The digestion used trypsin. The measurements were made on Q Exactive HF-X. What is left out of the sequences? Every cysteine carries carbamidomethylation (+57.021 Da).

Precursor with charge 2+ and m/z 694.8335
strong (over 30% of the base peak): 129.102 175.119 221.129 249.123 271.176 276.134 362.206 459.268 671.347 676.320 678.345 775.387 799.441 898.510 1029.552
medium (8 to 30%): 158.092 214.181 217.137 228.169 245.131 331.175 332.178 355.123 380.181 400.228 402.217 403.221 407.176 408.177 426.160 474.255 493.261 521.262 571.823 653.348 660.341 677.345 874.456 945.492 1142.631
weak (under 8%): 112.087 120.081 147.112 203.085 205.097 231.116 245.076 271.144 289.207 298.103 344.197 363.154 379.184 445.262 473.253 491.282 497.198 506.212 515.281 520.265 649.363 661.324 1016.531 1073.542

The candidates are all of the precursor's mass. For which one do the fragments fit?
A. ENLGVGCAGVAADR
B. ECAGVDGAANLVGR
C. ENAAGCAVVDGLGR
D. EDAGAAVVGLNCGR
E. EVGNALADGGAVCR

D fits best.

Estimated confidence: firm
Assigned peaks:
| m/z | ion |
|---|---|
| 175.119 | y1 |
| 775.387 | y7 |
| 676.320 | y6 |
| 945.492 | y9 |
| 874.456 | y8 |
| 158.092 | y1-NH3 |
| 426.160 | b5-H2O |
| 355.123 | b4-H2O |
| 473.253 | y9++ |
| 298.103 | b3-H2O |
| 245.076 | b2 |
| 1016.531 | y10 |
| 1073.542 | y11 |
| 497.198 | b6-H2O |
| 506.212 | y4 |
| 112.087 | immonium R-NH3 |